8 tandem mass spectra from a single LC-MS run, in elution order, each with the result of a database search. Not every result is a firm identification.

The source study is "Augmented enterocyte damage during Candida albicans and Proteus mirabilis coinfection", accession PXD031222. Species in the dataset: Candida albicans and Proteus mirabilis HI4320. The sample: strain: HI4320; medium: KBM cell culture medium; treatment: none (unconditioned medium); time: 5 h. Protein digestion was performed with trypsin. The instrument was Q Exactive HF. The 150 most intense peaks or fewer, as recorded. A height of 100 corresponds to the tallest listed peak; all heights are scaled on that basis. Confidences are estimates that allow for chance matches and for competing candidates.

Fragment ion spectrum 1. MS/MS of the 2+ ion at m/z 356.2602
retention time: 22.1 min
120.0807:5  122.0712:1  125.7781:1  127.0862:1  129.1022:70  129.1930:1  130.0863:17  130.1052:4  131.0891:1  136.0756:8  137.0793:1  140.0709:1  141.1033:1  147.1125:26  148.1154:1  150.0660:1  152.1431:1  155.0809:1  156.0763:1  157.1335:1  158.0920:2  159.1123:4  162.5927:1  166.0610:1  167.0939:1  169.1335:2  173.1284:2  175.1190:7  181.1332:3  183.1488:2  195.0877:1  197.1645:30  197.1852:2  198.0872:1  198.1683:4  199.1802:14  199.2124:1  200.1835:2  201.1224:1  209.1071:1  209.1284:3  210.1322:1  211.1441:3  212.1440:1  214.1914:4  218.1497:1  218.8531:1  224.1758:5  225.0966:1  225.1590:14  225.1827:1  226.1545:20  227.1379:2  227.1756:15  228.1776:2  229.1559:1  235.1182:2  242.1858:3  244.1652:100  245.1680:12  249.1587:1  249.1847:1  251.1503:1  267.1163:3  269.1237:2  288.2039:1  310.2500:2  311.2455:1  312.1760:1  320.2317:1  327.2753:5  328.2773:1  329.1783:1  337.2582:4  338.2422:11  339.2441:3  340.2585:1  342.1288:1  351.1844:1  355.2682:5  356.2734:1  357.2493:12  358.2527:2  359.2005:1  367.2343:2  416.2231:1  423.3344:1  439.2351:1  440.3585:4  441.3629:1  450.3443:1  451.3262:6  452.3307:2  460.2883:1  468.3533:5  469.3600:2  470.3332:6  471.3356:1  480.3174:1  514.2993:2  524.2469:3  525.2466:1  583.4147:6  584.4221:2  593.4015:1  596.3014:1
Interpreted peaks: no assignments
Putative IDs: unidentified

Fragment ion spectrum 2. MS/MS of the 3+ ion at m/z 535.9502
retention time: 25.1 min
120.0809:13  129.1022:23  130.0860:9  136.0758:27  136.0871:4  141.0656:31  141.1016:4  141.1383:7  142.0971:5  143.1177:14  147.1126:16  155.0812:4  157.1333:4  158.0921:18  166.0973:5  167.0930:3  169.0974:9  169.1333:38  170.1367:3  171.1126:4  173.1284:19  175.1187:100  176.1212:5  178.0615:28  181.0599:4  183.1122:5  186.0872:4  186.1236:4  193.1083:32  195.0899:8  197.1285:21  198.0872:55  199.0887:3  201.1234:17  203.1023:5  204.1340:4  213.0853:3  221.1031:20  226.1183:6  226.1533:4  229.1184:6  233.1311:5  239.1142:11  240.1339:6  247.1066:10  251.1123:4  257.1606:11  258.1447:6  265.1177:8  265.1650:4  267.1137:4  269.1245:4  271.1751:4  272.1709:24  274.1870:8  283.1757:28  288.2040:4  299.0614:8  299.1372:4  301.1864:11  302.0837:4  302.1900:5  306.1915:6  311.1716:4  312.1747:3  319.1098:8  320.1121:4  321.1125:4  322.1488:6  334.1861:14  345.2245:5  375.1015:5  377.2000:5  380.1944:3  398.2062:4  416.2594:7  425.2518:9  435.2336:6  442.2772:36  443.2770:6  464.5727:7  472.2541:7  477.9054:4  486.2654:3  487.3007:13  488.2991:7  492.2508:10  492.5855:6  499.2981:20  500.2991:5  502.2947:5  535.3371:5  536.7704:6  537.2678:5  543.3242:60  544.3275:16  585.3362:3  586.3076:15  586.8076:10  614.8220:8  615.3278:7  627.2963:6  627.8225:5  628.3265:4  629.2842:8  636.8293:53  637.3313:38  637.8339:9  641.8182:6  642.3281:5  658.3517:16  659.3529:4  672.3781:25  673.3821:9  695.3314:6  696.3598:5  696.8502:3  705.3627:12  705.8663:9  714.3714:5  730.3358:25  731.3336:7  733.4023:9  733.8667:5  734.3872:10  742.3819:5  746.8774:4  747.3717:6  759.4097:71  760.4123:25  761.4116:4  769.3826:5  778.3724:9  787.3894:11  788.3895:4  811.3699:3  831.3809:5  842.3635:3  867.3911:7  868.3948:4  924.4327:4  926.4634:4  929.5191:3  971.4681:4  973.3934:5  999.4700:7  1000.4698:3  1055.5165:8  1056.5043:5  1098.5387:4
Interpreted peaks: no assignments
Putative IDs: no confident match

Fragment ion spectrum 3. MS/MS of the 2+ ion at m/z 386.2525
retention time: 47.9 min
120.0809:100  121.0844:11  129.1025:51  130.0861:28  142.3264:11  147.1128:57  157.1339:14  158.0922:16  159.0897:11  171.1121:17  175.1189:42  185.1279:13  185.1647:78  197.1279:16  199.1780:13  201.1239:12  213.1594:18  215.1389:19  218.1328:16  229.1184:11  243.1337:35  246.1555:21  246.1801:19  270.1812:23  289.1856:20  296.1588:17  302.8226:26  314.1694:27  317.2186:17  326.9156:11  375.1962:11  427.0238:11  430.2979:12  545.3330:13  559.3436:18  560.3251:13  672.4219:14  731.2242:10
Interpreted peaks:
y1-H2O	129.10
y1-NH3	130.09
y1	147.11
a2	185.16
b2	213.16
y2	246.18
int(EIA-H2O)	296.16
int(EIA)	314.17
y3	317.22
y4	430.30
y5	559.34
y6	672.42
Putative IDs:
#1 VIEIAVK	95%
Mods: none; Matched intensity: 41%; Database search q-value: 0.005; Taxon: Proteus mirabilis

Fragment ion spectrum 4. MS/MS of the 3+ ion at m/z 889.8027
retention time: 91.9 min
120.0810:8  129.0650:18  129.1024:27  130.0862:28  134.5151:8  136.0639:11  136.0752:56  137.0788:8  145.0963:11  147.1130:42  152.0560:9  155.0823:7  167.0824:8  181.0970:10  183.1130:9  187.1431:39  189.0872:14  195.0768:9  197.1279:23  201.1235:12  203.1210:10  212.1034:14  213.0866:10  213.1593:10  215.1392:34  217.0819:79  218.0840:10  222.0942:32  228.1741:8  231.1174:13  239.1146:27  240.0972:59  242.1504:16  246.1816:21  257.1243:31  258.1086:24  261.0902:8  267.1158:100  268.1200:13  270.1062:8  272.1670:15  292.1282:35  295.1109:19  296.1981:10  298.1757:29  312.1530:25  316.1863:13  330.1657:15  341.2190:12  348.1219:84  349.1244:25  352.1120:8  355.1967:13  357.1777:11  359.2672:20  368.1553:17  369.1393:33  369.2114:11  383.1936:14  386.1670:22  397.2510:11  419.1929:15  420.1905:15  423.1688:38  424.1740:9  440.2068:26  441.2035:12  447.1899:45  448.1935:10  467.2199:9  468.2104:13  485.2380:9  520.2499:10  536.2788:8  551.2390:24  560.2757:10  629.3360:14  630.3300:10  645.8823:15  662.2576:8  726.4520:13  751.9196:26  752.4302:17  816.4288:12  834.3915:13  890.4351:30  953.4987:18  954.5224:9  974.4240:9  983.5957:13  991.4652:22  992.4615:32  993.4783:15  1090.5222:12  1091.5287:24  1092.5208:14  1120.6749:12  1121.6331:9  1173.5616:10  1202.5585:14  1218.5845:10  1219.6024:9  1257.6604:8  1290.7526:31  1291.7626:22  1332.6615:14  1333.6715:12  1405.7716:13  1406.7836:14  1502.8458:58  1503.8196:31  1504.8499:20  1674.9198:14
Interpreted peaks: no assignments
Putative IDs: none found

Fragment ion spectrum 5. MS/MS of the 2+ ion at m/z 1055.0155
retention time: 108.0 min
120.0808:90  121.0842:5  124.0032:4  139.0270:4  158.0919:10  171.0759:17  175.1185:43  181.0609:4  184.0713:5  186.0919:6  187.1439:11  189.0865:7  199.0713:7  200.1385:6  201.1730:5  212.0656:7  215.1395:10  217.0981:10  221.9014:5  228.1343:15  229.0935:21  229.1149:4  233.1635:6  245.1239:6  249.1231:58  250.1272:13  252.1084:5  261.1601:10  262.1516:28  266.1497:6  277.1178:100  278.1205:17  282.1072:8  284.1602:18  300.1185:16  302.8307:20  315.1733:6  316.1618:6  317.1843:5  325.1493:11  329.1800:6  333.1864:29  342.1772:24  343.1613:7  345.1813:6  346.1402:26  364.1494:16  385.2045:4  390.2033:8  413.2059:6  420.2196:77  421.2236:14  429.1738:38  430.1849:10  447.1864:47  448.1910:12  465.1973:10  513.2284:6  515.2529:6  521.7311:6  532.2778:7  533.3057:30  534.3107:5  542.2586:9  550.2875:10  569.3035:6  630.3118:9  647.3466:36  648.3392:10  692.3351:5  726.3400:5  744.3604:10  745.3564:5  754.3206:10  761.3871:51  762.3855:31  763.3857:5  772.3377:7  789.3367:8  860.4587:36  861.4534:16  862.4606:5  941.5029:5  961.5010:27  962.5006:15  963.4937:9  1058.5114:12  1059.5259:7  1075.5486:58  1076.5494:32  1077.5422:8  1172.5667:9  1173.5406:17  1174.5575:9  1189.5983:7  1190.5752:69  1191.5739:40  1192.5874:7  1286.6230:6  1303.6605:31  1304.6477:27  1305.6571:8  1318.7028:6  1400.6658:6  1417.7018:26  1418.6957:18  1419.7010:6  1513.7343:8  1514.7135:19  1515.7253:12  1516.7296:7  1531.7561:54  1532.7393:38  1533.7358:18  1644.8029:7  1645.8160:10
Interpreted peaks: no assignments
Putative IDs: unassigned
Part of the spectrum fits: FESTINNLNNTVNNLSASR [z=2] - y1 175.12, y2 262.15, b2 277.12, y3 333.19, b3 364.15, y4 420.22, b4 465.20, y5 533.31, y6 647.35, y7 761.39, y8 860.46, y9 961.50, y10 1075.55, y11 1189.60

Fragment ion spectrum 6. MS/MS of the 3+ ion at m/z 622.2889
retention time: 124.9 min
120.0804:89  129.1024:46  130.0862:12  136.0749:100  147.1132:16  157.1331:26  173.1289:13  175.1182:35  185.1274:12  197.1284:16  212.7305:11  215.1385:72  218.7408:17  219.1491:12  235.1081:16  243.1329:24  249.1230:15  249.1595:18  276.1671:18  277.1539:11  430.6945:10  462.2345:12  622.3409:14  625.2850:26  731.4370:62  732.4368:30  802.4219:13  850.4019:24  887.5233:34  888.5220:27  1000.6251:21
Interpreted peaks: no assignments
Putative IDs: unidentified

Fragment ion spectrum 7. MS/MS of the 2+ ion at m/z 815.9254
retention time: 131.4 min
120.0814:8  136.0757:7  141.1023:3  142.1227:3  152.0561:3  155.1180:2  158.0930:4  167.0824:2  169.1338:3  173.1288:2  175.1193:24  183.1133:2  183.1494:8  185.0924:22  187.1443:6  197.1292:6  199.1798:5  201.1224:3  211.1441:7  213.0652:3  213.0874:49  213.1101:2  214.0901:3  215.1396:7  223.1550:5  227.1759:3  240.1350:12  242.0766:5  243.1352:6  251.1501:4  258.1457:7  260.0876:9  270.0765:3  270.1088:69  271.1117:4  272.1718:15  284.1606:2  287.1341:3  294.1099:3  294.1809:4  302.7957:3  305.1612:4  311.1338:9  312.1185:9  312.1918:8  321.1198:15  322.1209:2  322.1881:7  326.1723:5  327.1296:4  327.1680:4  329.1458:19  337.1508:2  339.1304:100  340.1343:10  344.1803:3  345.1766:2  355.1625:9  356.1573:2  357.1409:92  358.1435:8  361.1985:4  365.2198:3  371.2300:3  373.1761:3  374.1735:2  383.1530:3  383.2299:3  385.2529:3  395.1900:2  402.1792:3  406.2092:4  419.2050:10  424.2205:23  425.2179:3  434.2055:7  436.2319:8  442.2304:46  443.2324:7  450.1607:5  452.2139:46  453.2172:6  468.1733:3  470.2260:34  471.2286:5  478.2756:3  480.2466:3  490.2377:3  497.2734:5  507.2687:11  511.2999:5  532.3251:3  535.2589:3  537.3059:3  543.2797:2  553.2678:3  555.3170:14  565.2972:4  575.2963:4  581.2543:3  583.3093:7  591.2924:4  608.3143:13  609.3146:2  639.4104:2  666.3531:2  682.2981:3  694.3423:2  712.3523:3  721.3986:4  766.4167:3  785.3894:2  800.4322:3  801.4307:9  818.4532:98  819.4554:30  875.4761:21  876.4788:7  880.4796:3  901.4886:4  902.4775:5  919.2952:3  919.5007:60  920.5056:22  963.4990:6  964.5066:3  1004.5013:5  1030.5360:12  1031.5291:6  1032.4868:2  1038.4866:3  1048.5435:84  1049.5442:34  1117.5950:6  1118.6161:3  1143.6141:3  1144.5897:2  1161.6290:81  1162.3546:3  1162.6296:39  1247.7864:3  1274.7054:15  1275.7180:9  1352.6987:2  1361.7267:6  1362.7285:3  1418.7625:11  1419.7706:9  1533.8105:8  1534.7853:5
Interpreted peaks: no assignments
Putative IDs: unknown

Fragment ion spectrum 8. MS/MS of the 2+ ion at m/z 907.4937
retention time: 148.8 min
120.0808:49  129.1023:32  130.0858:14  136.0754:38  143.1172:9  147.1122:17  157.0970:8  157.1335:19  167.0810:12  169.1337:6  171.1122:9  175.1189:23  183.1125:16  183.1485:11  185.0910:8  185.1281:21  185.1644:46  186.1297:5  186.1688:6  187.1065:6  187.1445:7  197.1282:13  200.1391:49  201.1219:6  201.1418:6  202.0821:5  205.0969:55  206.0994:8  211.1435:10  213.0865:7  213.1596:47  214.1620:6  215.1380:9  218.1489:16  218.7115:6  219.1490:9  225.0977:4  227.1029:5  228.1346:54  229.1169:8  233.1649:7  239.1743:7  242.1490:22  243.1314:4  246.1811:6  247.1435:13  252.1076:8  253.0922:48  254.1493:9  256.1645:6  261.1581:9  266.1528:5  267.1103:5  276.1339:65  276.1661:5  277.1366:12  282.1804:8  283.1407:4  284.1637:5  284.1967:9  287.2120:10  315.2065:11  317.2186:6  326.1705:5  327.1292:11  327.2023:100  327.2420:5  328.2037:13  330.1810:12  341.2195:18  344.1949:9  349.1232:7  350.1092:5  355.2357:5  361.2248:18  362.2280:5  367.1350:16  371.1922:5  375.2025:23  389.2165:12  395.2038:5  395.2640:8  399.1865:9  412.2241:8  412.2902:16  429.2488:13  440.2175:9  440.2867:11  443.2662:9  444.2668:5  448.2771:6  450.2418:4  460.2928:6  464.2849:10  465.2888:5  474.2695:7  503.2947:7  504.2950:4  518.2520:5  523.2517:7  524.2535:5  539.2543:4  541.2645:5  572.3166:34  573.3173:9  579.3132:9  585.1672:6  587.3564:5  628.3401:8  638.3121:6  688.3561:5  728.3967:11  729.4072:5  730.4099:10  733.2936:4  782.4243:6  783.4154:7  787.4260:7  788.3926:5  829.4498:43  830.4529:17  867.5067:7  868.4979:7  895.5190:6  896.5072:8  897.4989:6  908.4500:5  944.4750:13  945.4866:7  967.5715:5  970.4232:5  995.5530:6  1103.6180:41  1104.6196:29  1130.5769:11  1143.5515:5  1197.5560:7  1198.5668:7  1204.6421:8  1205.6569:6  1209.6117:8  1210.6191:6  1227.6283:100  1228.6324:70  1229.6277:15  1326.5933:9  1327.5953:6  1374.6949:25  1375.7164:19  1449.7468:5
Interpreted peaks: no assignments
Putative IDs: unknown
Part of the spectrum fits: FGALVELNC[Carbamidomethyl]ETDFVAK [z=2] - y1 147.11, b2 205.10, y2 218.15, b3 276.13, y3 317.22, b4 389.22, y4 464.28, y5 579.31, b7 730.41